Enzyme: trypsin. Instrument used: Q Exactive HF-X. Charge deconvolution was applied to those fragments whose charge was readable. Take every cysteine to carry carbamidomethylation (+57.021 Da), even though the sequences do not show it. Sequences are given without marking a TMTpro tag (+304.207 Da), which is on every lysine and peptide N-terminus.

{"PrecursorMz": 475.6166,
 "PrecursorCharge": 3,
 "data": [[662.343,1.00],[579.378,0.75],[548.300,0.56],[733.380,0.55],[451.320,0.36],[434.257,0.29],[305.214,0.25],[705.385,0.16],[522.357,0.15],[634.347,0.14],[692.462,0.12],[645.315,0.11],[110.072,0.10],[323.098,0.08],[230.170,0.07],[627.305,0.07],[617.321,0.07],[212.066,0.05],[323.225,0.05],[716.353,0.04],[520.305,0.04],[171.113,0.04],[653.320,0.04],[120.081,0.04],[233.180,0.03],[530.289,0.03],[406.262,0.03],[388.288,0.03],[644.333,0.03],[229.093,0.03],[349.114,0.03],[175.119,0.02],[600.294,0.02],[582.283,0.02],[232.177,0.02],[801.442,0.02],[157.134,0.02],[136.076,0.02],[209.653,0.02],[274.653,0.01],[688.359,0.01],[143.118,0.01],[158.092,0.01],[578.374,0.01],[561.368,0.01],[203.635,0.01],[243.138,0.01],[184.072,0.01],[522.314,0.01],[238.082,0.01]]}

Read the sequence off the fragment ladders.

The precursor at m/z 475.6166 with charge 3+ has a neutral mass of 1423.828 Da.

y ions: C-terminus first, starting mass water plus a proton (19.018):
y1 451.320: +432.302 = K(+304.21)
y2 522.357: +71.037 = A
y3 579.378: +57.021 = G
y4 692.462: +113.084 = L/I
Last y ion to MH+: 732.37 = a gap, left open

b series, reading in from the N-terminus, initial value a proton (1.007):
b1 434.257: +433.250 = E with the terminal +304.21
b2 548.300: +114.043 = N
b3 662.343: +114.043 = N
b4 733.380: +71.037 = A

Matched to ENNALGAK, 1423.828 Da calc. Caveat: nothing in these steps tells L from I.

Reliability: 0.99
Peak labels: 143.118: internal-LG-CO, 171.113: internal-LG, 229.093: internal-NN, 305.214: cleaved tag, 406.262: a1, 434.257: b1, 451.320: y1, 520.305: a2, 522.357: y2, 530.289: b2-H2O, 548.300: b2, 561.368: y3-H2O, 579.378: y3, 634.347: a3, 644.333: b3-H2O, 645.315: b3-NH3, 662.343: b3, 692.462: y4, 705.385: a4, 716.353: b4-NH3, 733.380: b4